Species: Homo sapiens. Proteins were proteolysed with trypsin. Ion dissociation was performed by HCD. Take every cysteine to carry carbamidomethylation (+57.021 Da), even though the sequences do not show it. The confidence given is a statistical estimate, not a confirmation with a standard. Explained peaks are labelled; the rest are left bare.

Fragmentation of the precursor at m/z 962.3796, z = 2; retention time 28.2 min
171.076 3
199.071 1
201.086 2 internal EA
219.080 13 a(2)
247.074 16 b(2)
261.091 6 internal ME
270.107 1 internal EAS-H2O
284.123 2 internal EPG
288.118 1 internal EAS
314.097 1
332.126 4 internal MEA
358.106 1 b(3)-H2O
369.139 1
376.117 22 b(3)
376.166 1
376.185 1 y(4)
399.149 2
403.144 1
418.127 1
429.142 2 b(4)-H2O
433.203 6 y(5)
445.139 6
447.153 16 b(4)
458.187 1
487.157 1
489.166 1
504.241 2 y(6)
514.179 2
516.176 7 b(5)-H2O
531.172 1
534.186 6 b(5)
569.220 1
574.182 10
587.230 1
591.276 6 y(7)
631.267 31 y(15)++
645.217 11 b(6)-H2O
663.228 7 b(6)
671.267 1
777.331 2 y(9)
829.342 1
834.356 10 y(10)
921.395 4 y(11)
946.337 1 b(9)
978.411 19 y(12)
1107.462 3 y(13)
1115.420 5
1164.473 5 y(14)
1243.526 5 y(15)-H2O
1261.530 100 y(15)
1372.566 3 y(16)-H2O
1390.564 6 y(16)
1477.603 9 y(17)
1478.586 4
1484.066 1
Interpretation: DMEASEPGEGSGGESAGGGDK, firm
Elemental formula: C73H114N22O37S
Calculated monoisotopic mass: 1922.7436 Da
Mass error: +0.5 ppm
Share of listed intensity explained: 87%
Backbone bonds with an ion: 15 of 20
Source protein: Coiled-coil domain-containing protein 107 (CCDC107, Q8WV48)
Precursor neutral mass: 1922.745 Da